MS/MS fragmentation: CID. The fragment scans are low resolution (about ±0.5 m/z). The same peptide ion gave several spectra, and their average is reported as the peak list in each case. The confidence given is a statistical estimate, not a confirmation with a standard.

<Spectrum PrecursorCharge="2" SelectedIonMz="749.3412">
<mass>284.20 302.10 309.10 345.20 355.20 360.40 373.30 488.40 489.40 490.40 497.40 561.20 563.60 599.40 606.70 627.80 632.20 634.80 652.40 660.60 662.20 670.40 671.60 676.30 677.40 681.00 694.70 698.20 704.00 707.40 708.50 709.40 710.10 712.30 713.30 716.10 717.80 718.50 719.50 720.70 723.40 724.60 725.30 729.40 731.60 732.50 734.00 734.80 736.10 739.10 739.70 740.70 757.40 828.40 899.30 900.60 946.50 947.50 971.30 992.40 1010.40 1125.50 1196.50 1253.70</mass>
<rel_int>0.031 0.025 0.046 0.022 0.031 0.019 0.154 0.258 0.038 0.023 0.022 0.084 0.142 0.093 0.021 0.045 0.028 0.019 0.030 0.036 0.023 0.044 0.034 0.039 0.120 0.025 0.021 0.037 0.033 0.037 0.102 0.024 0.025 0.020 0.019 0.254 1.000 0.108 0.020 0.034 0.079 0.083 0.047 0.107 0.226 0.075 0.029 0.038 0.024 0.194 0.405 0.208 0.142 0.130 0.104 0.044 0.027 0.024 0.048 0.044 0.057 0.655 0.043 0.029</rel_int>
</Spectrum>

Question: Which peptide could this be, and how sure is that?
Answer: {"M[Oxidation]PGAPEAAPGDGAGAGR": "99%"}

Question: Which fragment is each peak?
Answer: y13 (1125.50); y6 (488.40); b4 (373.30); y9 (757.40); y13^2+ (563.60); y10 (828.40); y11 (899.30); b6 (599.40); b8-H2O (723.40); b7 (670.40); b11-H2O (992.40); y14 (1196.50); y6 isotope (489.40); b4-H2O (355.20); b3-H2O (284.20); b7-H2O (652.40); y15 (1253.70); b3 (302.10); a4 (345.20); y4 (360.40)

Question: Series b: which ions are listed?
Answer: b3, b4, b6 and b7.